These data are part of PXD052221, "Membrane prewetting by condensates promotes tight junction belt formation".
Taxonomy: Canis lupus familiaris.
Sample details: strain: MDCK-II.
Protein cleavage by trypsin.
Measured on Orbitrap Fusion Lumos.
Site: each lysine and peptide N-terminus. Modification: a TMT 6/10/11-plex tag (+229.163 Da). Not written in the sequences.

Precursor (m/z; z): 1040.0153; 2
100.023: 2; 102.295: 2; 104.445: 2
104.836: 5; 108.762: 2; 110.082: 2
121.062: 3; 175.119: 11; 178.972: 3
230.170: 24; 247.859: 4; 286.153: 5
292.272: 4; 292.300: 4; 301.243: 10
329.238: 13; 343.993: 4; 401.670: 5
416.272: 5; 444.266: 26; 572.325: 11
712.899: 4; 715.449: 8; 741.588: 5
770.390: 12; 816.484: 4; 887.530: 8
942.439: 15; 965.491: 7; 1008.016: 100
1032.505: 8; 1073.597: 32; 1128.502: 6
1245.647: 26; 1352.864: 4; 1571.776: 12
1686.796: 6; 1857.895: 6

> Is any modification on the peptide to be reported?
Yes, it has oxidation on M4.

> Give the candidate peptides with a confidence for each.
VDQM[+15.9949]DGDGEATLSLVQR (99%)

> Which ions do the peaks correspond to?
| m/z | ion |
|---|---|
| 175.119 | y(1) |
| 715.449 | y(6) |
| 887.530 | y(8) |
| 1073.597 | y(10) |
| 1245.647 | y(12) |
| 329.238 | b(1) |
| 444.266 | b(2) |
| 572.325 | b(3) |
| 286.153 | y(2)-NH3 |
| 1571.776 | y(15)-CH4SO |
| 1686.796 | y(16)-CH4SO |
| 770.390 | b(5)-CH4SO |
| 942.439 | b(7)-CH4SO |
| 1128.502 | b(9)-CH4SO |
| 301.243 | a(1) |
| 416.272 | a(2) |
| 1008.016 | prec-CH4SO²⁺ |
| 230.170 | intact tag |

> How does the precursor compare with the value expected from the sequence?
The m/z calculates to 1040.0149, so the error is +0.4 ppm.

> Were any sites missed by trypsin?
Count: 0.

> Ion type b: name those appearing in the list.
b1, b2 and b3.

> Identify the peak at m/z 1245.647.
The ion at m/z 1245.647 is y(12), corresponding to the last 12 residues (GDGEATLSLVQR), charge 1+.